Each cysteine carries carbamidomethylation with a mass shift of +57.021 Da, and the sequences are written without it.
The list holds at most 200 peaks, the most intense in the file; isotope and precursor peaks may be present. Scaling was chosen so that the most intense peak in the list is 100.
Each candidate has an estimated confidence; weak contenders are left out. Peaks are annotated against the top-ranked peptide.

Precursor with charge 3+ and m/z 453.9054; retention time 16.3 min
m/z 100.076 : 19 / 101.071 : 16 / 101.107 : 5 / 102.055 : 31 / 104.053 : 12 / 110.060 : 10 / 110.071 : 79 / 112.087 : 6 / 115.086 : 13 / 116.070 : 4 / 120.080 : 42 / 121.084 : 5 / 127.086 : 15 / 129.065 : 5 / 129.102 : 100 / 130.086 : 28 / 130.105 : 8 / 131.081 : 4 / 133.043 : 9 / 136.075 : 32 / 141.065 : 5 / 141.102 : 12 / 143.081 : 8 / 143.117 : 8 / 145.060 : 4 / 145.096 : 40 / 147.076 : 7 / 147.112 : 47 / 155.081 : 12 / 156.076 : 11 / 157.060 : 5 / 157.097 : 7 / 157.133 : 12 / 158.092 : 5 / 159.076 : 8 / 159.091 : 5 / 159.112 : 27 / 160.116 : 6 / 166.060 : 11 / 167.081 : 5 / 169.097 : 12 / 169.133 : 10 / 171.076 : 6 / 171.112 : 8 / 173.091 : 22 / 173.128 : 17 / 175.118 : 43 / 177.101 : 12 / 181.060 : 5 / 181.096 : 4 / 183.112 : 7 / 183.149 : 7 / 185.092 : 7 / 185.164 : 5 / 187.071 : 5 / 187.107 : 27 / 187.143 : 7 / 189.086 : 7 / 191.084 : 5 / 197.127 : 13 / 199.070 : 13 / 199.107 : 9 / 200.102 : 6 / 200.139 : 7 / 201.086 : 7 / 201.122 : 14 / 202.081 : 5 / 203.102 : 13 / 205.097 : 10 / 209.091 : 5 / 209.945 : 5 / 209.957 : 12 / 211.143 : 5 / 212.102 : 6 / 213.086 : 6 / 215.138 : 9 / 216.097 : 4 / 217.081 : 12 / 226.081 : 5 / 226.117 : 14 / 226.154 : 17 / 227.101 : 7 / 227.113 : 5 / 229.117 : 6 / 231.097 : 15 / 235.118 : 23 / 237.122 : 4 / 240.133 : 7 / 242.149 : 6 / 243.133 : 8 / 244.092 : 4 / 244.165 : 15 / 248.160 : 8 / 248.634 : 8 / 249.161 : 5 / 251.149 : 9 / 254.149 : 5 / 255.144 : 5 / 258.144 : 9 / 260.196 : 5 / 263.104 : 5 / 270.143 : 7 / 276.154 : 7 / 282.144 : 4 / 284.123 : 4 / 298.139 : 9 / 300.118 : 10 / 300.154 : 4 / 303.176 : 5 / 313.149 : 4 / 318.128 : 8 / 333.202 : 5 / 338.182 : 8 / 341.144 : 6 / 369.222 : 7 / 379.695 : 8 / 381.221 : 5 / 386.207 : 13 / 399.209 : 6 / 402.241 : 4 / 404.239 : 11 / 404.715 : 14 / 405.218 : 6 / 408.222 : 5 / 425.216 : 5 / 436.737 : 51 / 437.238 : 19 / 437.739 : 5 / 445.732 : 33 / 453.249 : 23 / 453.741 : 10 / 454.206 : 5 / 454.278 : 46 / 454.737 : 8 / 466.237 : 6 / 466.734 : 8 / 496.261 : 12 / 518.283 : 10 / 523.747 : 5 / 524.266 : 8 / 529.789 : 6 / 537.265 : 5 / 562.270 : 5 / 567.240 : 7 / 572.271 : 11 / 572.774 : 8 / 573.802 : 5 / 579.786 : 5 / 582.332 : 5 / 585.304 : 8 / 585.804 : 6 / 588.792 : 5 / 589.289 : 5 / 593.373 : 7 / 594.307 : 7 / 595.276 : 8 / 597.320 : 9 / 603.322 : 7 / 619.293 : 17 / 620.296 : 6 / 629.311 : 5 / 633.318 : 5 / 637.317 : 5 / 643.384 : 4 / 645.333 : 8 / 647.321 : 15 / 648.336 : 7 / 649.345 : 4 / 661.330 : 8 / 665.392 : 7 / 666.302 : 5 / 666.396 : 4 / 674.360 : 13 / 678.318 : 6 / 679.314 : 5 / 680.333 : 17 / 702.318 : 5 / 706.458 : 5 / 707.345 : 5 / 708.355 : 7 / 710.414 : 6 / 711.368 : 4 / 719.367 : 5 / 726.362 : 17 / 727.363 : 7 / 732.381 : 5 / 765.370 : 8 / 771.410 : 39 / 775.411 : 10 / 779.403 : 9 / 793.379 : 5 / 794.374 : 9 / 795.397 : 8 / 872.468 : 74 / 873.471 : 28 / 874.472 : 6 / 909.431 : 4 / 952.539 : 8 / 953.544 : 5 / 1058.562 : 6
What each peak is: 147.11 [y1]; 276.15 [y2]; 518.28 [y4]; 647.32 [y5]; 775.41 [y6]; 872.47 [y7]; 436.74 [y7^2+]; 1058.56 [y9]; 529.79 [y9^2+]; 594.31 [y10^2+]; 173.09 [b2]; 129.10 [y1-18]; 130.09 [y1-17]; 258.14 [y2-18]; 629.31 [y5-18]; 379.70 [y6-17^2+]; 585.30 [y10-18^2+]; 155.08 [b2-18]; 284.12 [b3-18]; 145.10 [a2]; 300.12 [int TES-18]; 318.13 [int TES]; 597.32 [int PKEEL]; 726.36 [int PKEELE]; 101.11 [imm K]; 102.06 [imm E]; 130.11 [y1-18 13C]; 437.24 [y7^2+ 13C]; 437.74 [y7^2+ 13C2]; 585.80 [y10-18^2+ 13C]; 727.36 [int PKEELE 13C]; 873.47 [y7 13C]; 874.47 [y7 13C2]
Top hit: ATESVPKEELEK (prob. 99%)
Modifications: none
Chemical formula: C58H98N14O23
Precursor error: +1.1 ppm
Intensity explained: 28%
Measured neutral mass: 1358.694 Da

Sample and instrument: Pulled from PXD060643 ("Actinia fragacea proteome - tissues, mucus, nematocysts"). The specimen is from Actinia fragacea. The sample: extract: SDT buffer protein extract, trypsin digest. The peptides come from proteins digested with trypsin. Spectra from Q Exactive HF.